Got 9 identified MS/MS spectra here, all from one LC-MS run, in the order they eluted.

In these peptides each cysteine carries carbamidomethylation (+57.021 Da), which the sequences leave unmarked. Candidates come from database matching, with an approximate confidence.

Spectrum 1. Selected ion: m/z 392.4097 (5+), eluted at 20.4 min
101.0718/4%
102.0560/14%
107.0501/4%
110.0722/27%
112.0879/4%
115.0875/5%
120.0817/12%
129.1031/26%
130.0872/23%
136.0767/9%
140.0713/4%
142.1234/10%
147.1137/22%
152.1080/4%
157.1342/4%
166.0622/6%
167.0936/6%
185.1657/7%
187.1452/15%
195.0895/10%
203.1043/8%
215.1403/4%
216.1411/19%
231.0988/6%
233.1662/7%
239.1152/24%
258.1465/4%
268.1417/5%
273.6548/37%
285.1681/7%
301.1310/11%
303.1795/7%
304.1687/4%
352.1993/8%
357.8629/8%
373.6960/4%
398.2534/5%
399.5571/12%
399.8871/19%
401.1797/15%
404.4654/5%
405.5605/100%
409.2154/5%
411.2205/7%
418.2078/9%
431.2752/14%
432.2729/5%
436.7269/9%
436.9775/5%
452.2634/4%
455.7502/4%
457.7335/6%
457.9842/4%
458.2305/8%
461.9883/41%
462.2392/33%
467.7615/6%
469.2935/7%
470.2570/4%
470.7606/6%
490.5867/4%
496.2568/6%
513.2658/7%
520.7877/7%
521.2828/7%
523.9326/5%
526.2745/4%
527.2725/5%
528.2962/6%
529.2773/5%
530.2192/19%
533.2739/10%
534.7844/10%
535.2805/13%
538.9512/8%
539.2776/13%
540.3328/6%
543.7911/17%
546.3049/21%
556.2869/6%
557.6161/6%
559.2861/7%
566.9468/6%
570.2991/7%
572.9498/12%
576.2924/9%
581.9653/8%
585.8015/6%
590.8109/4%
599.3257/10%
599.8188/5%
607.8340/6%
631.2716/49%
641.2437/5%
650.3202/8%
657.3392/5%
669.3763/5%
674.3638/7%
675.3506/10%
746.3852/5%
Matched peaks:
y1	147.1137
y4	546.3049
y4(2+)	273.6548
y5	675.3506
y6	746.3852
y6(2+)	373.6960
y7(2+)	409.2154
y10(2+)	607.8340
y10(3+)	405.5605
y13(3+)	538.9512
y14(3+)	581.9653
b2	215.1403
y1-H2O	129.1031
y1-NH3	130.0872
y2-H2O	258.1465
y4-H2O	528.2962
y4-NH3	529.2773
y5-H2O	657.3392
y10-NH3(2+)	599.3257
a2	187.1452
int. QRI	398.2534
int. ERD	401.1797
int. QRIA	469.2935
immonium Q	101.0718
immonium E	102.0560
immonium R-NH3	112.0879
Peptide: LTEERDQRIAAENREK (prob. 99%)
PTMs: none
Probable second peptide in the scan: THIFGADGARK (3+), giving b2 239.1152, b3 352.1993, y4 431.2752, b5 556.2869, y7 674.3638

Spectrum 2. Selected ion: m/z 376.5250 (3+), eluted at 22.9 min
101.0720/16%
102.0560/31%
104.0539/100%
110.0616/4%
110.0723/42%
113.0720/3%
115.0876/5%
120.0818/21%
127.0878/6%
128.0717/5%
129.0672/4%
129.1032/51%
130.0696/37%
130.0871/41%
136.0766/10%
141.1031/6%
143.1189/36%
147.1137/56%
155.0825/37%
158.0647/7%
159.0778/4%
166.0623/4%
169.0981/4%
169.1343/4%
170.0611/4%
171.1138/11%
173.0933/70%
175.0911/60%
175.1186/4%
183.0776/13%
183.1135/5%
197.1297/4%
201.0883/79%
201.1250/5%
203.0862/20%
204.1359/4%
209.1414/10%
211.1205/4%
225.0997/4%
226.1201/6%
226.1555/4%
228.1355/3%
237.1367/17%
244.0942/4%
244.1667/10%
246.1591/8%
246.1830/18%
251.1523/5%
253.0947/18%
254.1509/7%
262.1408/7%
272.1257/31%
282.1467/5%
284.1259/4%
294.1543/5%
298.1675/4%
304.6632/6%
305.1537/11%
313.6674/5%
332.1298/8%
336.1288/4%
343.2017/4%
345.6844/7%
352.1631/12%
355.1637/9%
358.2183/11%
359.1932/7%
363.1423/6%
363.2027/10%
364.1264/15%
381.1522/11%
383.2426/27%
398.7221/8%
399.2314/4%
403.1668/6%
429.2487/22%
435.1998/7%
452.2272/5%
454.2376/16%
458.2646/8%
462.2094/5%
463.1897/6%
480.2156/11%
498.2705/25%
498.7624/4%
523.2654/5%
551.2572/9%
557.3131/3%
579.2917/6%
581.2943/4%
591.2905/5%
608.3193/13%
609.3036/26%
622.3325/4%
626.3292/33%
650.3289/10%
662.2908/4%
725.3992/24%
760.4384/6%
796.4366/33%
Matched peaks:
y1	147.1137
y2	246.1830
y3	383.2426
y4	498.2705
y5	626.3292
y5(2+)	313.6674
y6	725.3992
y6(2+)	363.2027
y7	796.4366
y7(2+)	398.7221
y9(2+)	498.7624
b2	203.0862
b3	332.1298
b4	403.1668
y1-H2O	129.1032
y1-NH3	130.0871
y5-NH3	609.3036
y5-NH3(2+)	305.1537
y8-H2O(2+)	454.2376
a2	175.0911
int. AEA	272.1257
int. N[+0.9840]HV	352.1631
int. QN[+0.9840]H	381.1522
immonium Q	101.0720
immonium E	102.0560
immonium M	104.0539
immonium H	110.0723
Peptide: MAEAVQN[+0.9840]HVK (prob. 99%)
PTMs: deamidation on N7

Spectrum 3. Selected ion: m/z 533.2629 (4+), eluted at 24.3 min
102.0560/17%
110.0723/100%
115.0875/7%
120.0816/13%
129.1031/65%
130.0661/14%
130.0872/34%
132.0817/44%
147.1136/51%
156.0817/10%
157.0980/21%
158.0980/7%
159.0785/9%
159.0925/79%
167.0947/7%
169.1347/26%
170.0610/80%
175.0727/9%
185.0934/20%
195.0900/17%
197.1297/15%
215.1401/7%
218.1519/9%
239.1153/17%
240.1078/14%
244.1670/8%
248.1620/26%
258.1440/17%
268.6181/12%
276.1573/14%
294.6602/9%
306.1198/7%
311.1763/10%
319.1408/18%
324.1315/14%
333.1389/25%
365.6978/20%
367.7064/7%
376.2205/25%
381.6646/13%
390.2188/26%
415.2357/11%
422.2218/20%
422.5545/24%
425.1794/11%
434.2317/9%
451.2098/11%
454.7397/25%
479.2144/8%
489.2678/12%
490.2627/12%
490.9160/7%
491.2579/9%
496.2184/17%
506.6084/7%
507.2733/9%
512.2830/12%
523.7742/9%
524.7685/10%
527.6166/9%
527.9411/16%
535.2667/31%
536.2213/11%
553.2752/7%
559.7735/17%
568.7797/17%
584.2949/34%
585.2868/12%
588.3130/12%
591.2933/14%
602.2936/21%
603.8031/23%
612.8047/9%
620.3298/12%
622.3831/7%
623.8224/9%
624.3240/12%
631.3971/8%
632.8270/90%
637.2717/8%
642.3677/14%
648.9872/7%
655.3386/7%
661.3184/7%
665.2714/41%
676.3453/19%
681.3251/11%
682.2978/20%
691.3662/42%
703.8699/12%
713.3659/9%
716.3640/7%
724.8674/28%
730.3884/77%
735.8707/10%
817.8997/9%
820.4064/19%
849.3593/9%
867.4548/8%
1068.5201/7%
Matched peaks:
y1	147.1136
y6	730.3884
y6(2+)	365.6978
y7	867.4548
y7(2+)	434.2317
y9	1068.5201
y10(2+)	584.2949
y11(2+)	632.8270
y11(3+)	422.2218
y12(2+)	676.3453
y13(2+)	724.8674
y15(2+)	817.8997
y16(3+)	591.2933
b6	682.2978
y1-H2O	129.1031
y1-NH3	130.0872
y6-NH3	713.3659
y11-H2O(2+)	623.8224
y11-NH3(2+)	624.3240
y13-NH3(2+)	716.3640
int. HGE-H2O	306.1198
int. HGE	324.1315
int. THGE	425.1794
int. PVNSH	535.2667
immonium E	102.0560
immonium H	110.0723
immonium W	159.0925
y11(3+) M+1	422.5545
Peptide: WATHGEPSPVNSHPQRSDK (prob. 99%)
PTMs: none

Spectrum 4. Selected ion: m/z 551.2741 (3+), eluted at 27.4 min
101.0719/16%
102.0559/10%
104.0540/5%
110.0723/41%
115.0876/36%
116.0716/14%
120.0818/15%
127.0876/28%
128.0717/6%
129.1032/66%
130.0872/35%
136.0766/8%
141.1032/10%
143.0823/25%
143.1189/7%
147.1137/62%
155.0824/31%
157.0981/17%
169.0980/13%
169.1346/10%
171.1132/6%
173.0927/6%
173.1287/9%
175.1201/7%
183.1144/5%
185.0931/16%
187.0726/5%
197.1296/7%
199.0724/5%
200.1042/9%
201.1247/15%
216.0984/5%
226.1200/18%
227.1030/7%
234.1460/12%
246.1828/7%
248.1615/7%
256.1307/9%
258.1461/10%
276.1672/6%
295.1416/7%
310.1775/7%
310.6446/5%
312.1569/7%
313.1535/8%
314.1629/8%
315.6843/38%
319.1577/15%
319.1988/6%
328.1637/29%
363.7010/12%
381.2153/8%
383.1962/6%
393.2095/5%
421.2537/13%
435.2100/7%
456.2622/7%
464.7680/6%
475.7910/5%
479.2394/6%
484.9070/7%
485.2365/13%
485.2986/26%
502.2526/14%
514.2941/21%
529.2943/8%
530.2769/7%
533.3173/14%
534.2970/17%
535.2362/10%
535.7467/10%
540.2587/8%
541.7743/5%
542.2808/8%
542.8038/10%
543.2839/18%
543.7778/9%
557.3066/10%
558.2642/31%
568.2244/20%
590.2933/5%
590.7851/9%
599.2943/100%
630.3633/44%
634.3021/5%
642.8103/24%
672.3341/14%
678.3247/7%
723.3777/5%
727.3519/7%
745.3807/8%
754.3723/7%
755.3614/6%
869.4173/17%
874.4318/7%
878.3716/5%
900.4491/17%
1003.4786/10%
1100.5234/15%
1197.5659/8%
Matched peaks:
y1	147.1137
y2	248.1615
y5	630.3633
y5(2+)	315.6843
y6	745.3807
y7	874.4318
y8	1003.4786
y9	1100.5234
y10(2+)	599.2943
y11(2+)	642.8103
y12(2+)	678.3247
y13(3+)	484.9070
y14(2+)	755.3614
b2	143.0823
b3	200.1042
y1-H2O	129.1032
y1-NH3	130.0872
y2-NH3(2+)	116.0716
y10-H2O(2+)	590.2933
y10-NH3(2+)	590.7851
y11-NH3(2+)	634.3021
a2	115.0876
int. AGP	226.1200
int. PAS	256.1307
int. GPAS	313.1535
int. PPEED	568.2244
immonium E	102.0559
Peptide: AAGPASPPEEDPERTK (prob. 99%)
PTMs: none
Probable second peptide in the scan: GERQSPVDIDTHTAK (3+), giving b2 187.0726, y3 319.1988, y4 456.2622, y5 557.3066, b5 558.2642, y6 672.3341, b8 869.4173, y8 900.4491

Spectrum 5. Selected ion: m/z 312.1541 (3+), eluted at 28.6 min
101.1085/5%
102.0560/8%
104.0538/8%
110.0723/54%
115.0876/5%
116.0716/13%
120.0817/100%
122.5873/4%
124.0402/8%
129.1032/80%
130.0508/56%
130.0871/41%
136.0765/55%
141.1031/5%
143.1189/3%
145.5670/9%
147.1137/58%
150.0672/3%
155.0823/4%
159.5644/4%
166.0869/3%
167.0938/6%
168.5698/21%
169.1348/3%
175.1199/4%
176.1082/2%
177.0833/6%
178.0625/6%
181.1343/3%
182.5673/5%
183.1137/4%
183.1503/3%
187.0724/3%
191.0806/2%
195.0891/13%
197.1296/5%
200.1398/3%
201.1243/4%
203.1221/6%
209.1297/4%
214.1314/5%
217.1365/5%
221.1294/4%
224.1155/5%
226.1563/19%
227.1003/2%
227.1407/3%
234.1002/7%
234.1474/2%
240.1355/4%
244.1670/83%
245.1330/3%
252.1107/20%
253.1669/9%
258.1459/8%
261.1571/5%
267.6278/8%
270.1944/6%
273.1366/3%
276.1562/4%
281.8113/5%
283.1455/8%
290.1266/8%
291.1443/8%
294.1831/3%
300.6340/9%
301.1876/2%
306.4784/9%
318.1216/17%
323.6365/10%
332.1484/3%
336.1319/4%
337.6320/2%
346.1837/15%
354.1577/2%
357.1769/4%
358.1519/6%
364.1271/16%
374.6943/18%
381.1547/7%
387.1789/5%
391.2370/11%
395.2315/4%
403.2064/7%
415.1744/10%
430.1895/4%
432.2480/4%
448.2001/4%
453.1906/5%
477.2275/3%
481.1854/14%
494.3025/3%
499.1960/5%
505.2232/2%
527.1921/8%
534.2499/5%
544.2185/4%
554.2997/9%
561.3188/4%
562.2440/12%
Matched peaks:
y1	147.1137
y2	244.1670
y2(2+)	122.5873
y3	391.2370
y4	554.2997
y5(2+)	346.1837
y6(2+)	374.6943
y7(2+)	403.2064
b2	187.0724
b4	381.1547
b4(2+)	191.0806
b5	544.2185
y1-H2O	129.1032
y1-NH3	130.0871
y2-H2O	226.1563
y2-NH3	227.1407
b4-NH3	364.1271
b4-NH3(2+)	182.5673
b5-NH3	527.1921
b6-NH3(2+)	337.6320
a1	102.0560
precursor-NH3(3+)	306.4784
int. GH-CO	167.0938
int. GH	195.0891
int. GGH	252.1107
int. GHY	358.1519
int. GGHY	415.1744
int. HYF	448.2001
int. GHYF	505.2232
immonium K	101.1085
immonium H	110.0723
immonium F	120.0817
immonium Y	136.0765
Peptide: Q[+0.9840]GGHYFPK (prob. 99%)
PTMs: deamidation on Q1

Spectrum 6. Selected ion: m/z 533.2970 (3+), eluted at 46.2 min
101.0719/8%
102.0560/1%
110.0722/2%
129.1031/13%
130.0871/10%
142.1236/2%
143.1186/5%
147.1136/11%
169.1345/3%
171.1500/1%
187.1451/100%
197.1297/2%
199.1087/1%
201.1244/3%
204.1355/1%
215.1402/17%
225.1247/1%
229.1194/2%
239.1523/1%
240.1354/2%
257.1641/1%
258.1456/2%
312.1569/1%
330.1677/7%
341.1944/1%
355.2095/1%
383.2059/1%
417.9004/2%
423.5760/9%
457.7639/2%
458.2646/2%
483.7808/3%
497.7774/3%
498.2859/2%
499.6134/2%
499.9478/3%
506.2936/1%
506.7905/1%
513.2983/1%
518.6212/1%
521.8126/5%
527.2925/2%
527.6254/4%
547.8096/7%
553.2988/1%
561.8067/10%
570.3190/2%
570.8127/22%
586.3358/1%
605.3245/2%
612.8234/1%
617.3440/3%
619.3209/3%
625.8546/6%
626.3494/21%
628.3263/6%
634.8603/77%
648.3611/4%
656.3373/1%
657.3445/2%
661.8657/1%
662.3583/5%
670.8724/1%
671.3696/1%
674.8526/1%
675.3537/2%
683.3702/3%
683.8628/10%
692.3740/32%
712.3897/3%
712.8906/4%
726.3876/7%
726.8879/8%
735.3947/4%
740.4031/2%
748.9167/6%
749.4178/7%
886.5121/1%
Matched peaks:
y1	147.1136
y8	886.5121
y9(2+)	521.8126
y10(2+)	586.3358
y11(2+)	634.8603
y11(3+)	423.5760
y12(2+)	692.3740
y13(2+)	748.9167
y13(3+)	499.6134
b2	215.1402
b3	330.1677
b11(2+)	612.8234
b12(2+)	662.3583
b13(2+)	726.3876
y1-H2O	129.1031
y1-NH3	130.0871
y2-H2O	257.1641
y2-NH3	258.1456
y9-NH3(2+)	513.2983
y11-H2O(2+)	625.8546
y11-NH3(2+)	626.3494
y12-H2O(2+)	683.3702
y12-NH3(2+)	683.8628
y13-NH3(2+)	740.4031
b2-H2O	197.1297
b3-H2O	312.1569
a2	187.1451
precursor-H2O(3+)	527.2925
precursor-NH3(3+)	527.6254
int. LD-CO	201.1244
int. LD	229.1194
int. PER	383.2059
immonium Q	101.0719
immonium E	102.0560
y13(3+) M+1	499.9478
b13(2+) M+1	726.8879
y13(2+) M+1	749.4178
Peptide: TLDPERLGREGVQK (prob. 99%)
PTMs: none

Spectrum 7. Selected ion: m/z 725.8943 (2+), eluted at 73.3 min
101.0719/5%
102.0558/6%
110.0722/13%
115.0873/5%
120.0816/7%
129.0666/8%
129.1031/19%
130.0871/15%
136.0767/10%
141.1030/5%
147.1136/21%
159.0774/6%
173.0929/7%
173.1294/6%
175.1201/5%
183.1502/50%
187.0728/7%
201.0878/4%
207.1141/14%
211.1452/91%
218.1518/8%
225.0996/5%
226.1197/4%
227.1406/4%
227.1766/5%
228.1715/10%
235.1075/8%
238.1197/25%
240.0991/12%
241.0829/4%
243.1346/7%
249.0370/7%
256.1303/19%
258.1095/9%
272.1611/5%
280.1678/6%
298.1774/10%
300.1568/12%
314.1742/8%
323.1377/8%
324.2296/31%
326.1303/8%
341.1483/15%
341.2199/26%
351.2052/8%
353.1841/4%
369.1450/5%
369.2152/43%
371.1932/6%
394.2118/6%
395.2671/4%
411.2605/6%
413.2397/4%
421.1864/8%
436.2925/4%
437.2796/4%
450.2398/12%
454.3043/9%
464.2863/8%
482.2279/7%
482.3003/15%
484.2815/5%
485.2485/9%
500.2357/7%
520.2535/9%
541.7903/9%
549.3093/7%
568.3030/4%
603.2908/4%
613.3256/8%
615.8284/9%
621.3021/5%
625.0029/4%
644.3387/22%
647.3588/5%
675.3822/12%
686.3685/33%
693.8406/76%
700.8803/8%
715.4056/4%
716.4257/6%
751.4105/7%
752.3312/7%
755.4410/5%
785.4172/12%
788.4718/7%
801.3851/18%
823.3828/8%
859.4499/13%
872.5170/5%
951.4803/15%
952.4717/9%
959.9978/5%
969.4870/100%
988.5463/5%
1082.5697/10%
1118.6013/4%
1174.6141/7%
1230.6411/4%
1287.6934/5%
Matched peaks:
y1	147.1136
y2	218.1518
y4	450.2398
y5	549.3093
y6	686.3685
y9	969.4870
y9(2+)	485.2485
y10	1082.5697
y10(2+)	541.7903
b2	159.0774
b3	256.1303
b4	369.2152
b5	482.3003
y1-H2O	129.1031
y1-NH3	130.0871
y9-H2O	951.4803
b3-H2O	238.1197
b4-H2O	351.2052
b5-H2O	464.2863
a4	341.2199
a5	454.3043
int. SPL-H2O	280.1678
int. SPL	298.1774
int. PLL	324.2296
int. LLPA	395.2671
int. SPLL	411.2605
int. PAN[+0.9840]H	421.1864
int. PAN[+0.9840]HV	520.2535
int. PAN[+0.9840]HVT	621.3021
immonium H	110.0722
Peptide: ASPLLPAN[+0.9840]HVTMAK (prob. 99%)
PTMs: deamidation on N8

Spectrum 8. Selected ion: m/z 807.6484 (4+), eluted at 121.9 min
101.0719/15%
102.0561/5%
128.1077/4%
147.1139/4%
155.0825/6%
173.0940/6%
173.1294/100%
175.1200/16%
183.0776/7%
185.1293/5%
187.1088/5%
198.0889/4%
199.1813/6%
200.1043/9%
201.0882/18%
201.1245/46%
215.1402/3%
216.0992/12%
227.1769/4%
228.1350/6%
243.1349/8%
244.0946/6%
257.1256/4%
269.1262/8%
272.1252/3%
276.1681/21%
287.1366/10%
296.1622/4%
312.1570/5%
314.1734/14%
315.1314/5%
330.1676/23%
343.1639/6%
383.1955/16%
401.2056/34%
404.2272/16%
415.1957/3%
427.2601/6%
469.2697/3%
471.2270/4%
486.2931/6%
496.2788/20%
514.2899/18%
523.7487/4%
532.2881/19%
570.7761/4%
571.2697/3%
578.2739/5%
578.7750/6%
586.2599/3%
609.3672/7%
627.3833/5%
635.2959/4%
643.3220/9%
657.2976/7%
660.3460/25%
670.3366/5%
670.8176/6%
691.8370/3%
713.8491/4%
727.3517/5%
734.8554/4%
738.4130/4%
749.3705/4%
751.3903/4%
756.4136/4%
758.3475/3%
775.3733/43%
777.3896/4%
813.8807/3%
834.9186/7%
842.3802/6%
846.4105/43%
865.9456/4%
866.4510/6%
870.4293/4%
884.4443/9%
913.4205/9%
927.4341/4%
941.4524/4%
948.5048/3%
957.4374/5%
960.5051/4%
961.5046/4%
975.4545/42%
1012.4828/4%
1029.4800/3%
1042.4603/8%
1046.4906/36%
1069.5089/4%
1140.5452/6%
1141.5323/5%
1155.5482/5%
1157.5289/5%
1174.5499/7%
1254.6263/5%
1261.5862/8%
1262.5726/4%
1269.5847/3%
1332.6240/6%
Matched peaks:
y1	175.1200
y2	276.1681
y3	404.2272
y4	532.2881
y5	660.3460
y6	775.3733
y7	846.4105
y8	975.4545
y9	1046.4906
y9(2+)	523.7487
y10	1174.5499
y11	1261.5862
y12	1332.6240
b2	201.1245
b3	330.1676
b4	401.2056
b5	514.2899
b7	756.4136
b16(2+)	834.9186
b17(2+)	884.4443
y5-NH3	643.3220
y6-NH3	758.3475
y7-NH3(2+)	415.1957
y8-H2O	957.4374
y10-NH3	1157.5289
y10-H2O(2+)	578.7750
b3-H2O	312.1570
b4-H2O	383.1955
b5-H2O	496.2788
b6-H2O	609.3672
b7-H2O	738.4130
a2	173.1294
a5	486.2931
int. EA-CO	173.0940
int. EA-H2O	183.0776
int. AL	185.1293
int. SQ-H2O	198.0889
int. LL-CO	199.1813
int. QA	200.1043
int. EA	201.0882
int. IE-CO	215.1402
int. SQ	216.0992
int. LL	227.1769
int. VQ	228.1350
int. IE	243.1349
int. QD	244.0946
int. QQ	257.1256
int. QAS-H2O	269.1262
int. AEA	272.1252
int. QAS	287.1366
int. IEA-H2O	296.1622
int. IEA	314.1734
int. DAQ	315.1314
int. QDV	343.1639
int. IEAL	427.2601
immonium Q	101.0719
immonium E	102.0561
Peptide: SIEALLEAGQARDAQDVQASQAEADQQQTR (prob. 99%)
PTMs: none

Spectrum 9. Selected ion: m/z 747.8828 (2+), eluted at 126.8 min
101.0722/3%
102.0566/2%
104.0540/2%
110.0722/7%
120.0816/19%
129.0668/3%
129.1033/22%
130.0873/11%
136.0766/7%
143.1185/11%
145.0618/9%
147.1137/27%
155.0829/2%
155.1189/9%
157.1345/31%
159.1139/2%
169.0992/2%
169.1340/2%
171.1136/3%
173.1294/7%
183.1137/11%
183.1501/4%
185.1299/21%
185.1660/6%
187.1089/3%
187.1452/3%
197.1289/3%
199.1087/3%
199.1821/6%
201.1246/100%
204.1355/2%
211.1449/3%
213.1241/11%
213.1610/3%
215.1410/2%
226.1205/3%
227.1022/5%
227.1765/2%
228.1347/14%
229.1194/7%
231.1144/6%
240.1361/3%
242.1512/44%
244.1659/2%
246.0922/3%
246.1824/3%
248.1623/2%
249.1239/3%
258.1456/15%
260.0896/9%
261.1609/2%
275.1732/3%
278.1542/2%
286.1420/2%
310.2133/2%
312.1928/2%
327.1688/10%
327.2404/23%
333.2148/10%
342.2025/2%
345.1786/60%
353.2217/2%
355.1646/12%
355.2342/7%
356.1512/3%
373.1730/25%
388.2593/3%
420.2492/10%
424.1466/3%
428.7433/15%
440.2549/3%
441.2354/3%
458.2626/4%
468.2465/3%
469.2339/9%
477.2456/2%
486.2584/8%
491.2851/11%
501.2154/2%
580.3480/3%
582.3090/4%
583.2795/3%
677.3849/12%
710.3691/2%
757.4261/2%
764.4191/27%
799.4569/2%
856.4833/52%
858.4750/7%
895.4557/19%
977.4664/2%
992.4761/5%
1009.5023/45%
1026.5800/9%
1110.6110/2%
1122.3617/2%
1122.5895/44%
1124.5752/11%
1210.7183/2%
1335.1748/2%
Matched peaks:
y1	147.1137
y2	246.1824
y3	333.2148
y4	420.2492
y5	491.2851
y7	677.3849
y8	764.4191
y9	895.4557
y10	1009.5023
y11	1122.5895
b2	145.0618
b3	260.0896
b4	373.1730
b5	486.2584
y1-H2O	129.1033
y1-NH3	130.0873
y10-NH3	992.4761
b4-H2O	355.1646
b4-NH3	356.1512
b5-H2O	468.2465
b5-NH3	469.2339
b6-NH3	583.2795
a4	345.1786
a5	458.2626
int. SVA-H2O	240.1361
int. SVA	258.1456
int. GN[+0.9840]I	286.1420
int. N[+0.9840]II	342.2025
immonium M	104.0540
Peptide: SGN[+0.9840]IINMSSVASSVK (prob. 99%)
PTMs: deamidation on N3

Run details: organism=Homo sapiens. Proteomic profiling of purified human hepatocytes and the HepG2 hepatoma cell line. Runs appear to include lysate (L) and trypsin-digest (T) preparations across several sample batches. The sample: method: Q Exactive, LC-MS/MS. The enzyme used for digestion was trypsin. Fragmentation mode: HCD.